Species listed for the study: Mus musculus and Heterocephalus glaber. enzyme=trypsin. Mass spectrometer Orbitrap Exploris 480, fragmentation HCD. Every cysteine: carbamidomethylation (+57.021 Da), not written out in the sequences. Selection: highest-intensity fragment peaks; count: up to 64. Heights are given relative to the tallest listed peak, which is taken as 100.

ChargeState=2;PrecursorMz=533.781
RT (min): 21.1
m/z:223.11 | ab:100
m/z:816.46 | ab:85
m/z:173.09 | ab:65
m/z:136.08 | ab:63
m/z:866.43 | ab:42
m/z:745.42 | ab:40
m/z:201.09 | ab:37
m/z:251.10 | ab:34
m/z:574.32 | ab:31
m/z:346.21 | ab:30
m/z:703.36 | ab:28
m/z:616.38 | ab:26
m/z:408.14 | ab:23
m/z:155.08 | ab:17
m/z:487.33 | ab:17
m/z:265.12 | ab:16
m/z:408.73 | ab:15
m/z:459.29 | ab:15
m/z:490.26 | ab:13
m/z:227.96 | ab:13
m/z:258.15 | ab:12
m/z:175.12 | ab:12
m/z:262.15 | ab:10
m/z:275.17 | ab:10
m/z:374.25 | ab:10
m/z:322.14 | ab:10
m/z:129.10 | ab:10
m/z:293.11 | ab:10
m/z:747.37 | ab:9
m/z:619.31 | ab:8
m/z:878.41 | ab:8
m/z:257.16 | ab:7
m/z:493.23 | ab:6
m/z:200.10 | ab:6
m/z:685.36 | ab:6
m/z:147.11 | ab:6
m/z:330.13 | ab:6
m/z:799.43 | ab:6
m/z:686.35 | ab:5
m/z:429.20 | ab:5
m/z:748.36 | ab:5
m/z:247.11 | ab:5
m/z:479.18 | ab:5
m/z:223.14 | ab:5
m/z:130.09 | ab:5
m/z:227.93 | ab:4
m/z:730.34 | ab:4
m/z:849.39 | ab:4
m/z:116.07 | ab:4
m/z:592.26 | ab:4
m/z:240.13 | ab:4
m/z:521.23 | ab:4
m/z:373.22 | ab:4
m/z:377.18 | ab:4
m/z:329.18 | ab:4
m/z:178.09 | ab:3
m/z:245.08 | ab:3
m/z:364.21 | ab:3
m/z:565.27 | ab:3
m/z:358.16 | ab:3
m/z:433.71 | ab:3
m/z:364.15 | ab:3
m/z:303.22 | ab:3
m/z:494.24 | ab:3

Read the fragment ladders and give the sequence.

For precursor m/z 533.781 and charge 2+: neutral mass 1065.547 Da.

From a start of water plus a proton (19.018), the y ions read from the C-terminal end:
y1 175.12: +156.10 = R
y2 303.22: +128.10 = K
y3 374.25: +71.03 = A
y4 487.33: +113.08 = L/I
y5 616.38: +129.05 = E
y6 745.42: +129.04 = E
y7 816.46: +71.04 = A
Interval from the last y ion to the full peptide (MH+): 250.09 = a mass that would fit S + Y

Starting from a proton (1.007), the b series reads from the N-terminus:
b2 251.10: +250.09 = a mass that would fit S + Y
b3 322.14: +71.04 = A

Putting the steps together: [250.09]AEELAKR. This is not a full sequence. L stands for leucine or isoleucine, which have the same mass.

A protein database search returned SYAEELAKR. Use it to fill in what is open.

Gap 250.09 -> SY (250.095)
Calculated mass 1065.545 Da; observed 1065.547 Da.

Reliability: very high
Annotated peaks: 136.08 (Imm-Y); 173.09 (internal-AE-CO); 175.12 (y1); 201.09 (internal-AE); 223.11 (a2); 251.10 (b2); 303.22 (y2); 322.14 (b3); 330.13 (internal-AEE); 364.15 (internal-YAE); 364.21 (y6-H2O(2+)); 373.22 (y6(2+)); 374.25 (y3); 408.73 (y7(2+)); 487.33 (y4); 490.26 (y8(2+)); 616.38 (y5); 745.42 (y6); 799.43 (y7-NH3); 816.46 (y7)